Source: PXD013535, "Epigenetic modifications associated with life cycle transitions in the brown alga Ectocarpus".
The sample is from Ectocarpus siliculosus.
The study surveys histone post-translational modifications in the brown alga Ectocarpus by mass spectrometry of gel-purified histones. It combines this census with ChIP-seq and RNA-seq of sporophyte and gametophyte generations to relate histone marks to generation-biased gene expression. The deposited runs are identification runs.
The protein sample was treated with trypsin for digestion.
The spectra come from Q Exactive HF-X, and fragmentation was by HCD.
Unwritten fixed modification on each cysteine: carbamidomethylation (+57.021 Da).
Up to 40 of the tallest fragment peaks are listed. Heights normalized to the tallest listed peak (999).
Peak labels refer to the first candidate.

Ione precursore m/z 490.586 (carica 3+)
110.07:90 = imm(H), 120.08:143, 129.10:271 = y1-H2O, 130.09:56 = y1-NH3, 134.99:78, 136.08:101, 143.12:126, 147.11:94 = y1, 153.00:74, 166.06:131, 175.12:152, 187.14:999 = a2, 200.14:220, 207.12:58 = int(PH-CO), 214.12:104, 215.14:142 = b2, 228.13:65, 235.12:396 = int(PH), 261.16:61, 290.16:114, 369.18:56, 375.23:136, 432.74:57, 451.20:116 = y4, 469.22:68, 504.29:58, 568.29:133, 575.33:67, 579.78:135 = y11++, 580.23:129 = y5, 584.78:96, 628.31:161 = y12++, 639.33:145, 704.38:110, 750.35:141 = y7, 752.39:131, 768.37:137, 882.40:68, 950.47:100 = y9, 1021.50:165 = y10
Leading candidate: TIPHATVGIECGSK
Assignment confidence: almost certain
Modified residues: only the fixed ones
Bonds covered: 8 of 13
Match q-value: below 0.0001
Organism: Ectocarpus siliculosus
Observed mass: 1468.736 Da
Apparently also in the isolation window: VNEAVM(ox)FR (2+, m/z 491.25): 175.12 is y1 | 214.12 is b2 | 469.22 is y3 | 568.29 is y4 | 639.33 is y5 | 768.37 is y6